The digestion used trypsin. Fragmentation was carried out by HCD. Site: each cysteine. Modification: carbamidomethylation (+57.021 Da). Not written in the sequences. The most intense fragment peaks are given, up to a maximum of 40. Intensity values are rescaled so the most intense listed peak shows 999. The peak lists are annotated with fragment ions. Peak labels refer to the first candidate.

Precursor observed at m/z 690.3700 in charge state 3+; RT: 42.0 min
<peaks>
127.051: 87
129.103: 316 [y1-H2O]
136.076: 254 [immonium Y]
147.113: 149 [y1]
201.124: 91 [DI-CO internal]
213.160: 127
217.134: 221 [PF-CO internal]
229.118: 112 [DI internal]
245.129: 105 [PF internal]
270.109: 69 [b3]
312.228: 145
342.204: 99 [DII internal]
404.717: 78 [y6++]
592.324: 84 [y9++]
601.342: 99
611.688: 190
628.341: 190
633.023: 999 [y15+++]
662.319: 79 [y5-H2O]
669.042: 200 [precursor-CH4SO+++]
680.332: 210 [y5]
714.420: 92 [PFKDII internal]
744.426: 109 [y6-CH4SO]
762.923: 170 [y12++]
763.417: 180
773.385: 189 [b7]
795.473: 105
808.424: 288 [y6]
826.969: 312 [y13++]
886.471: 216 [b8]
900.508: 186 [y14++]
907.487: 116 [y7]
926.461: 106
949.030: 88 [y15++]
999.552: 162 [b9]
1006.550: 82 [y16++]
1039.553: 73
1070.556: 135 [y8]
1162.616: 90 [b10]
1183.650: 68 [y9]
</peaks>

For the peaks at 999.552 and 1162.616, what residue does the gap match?
Taking the difference yields 163.064, in agreement with tyrosine (Y), residue mass 163.063.

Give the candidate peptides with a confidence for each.
GDPFKDIILYVKEEM[Oxidation]KK
Est. probability: 99%
Could also be: none found